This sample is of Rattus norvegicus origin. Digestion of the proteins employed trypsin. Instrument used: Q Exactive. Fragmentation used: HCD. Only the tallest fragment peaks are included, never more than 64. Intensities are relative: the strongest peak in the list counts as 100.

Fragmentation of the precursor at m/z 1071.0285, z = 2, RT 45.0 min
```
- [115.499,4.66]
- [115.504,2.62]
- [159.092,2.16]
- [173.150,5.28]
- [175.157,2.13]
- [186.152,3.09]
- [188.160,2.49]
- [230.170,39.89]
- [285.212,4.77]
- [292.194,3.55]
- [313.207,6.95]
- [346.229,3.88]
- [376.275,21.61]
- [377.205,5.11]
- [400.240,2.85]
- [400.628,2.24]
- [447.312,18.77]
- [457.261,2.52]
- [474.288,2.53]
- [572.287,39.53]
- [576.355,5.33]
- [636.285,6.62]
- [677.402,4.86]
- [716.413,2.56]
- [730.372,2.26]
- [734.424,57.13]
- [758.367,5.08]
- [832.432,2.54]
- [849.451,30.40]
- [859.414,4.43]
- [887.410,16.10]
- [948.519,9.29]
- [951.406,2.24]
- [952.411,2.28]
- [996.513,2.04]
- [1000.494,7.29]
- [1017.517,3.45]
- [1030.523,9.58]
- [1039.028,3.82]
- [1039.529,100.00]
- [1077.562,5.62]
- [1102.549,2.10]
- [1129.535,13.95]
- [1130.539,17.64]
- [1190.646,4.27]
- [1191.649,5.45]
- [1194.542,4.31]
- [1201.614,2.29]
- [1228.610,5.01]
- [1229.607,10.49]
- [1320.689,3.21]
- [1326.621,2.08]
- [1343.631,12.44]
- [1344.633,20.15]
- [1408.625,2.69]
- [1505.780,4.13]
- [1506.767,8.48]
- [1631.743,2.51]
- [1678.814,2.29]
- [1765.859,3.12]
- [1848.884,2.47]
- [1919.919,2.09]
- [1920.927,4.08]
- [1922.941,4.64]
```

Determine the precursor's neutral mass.
Neutral mass: 2140.042 Da; formula: (m/z − 1.00728) × 2.

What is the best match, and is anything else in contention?
[TMT6plex]-M[Oxidation]SGDWELEVN[Deamidated]GTEAK[TMT6plex] 99%

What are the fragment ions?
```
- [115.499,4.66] unassigned
- [115.504,2.62] unassigned
- [159.092,2.16] imm W
- [173.150,5.28] unassigned
- [175.157,2.13] unassigned
- [186.152,3.09] unassigned
- [188.160,2.49] unassigned
- [230.170,39.89] intact tag
- [285.212,4.77] unassigned
- [292.194,3.55] unassigned
- [313.207,6.95] unassigned
- [346.229,3.88] unassigned
- [376.275,21.61] y1
- [377.205,5.11] b1
- [400.240,2.85] b2-64
- [400.628,2.24] unassigned
- [447.312,18.77] y2
- [457.261,2.52] b3-64
- [474.288,2.53] unassigned
- [572.287,39.53] b4-64
- [576.355,5.33] y3
- [636.285,6.62] b4
- [677.402,4.86] y4
- [716.413,2.56] y5-18
- [730.372,2.26] unassigned
- [734.424,57.13] y5
- [758.367,5.08] b5-64
- [832.432,2.54] y6-17
- [849.451,30.40] y6
- [859.414,4.43] unassigned
- [887.410,16.10] b6-64
- [948.519,9.29] y7
- [951.406,2.24] b6
- [952.411,2.28] b6 iso1
- [996.513,2.04] unassigned
- [1000.494,7.29] b7-64
- [1017.517,3.45] unassigned
- [1030.523,9.58] unassigned
- [1039.028,3.82] p-64^2+
- [1039.529,100.00] unassigned
- [1077.562,5.62] y8
- [1102.549,2.10] unassigned
- [1129.535,13.95] b8-64
- [1130.539,17.64] b8-64 iso1
- [1190.646,4.27] y9
- [1191.649,5.45] y9 iso1
- [1194.542,4.31] unassigned
- [1201.614,2.29] unassigned
- [1228.610,5.01] b9-64
- [1229.607,10.49] unassigned
- [1320.689,3.21] unassigned
- [1326.621,2.08] unassigned
- [1343.631,12.44] b10-64
- [1344.633,20.15] b10-64 iso1
- [1408.625,2.69] unassigned
- [1505.780,4.13] y11
- [1506.767,8.48] unassigned
- [1631.743,2.51] unassigned
- [1678.814,2.29] unassigned
- [1765.859,3.12] unassigned
- [1848.884,2.47] unassigned
- [1919.919,2.09] unassigned
- [1920.927,4.08] unassigned
- [1922.941,4.64] unassigned
```

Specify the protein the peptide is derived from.
Complement component 1 Q subcomponent-binding protein, mitochondrial (C1qbp, O35796), residues 103 to 117.

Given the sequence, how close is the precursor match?
m/z calculated: 1071.0273. Resulting error: +1.1 ppm.

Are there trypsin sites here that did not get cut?
None.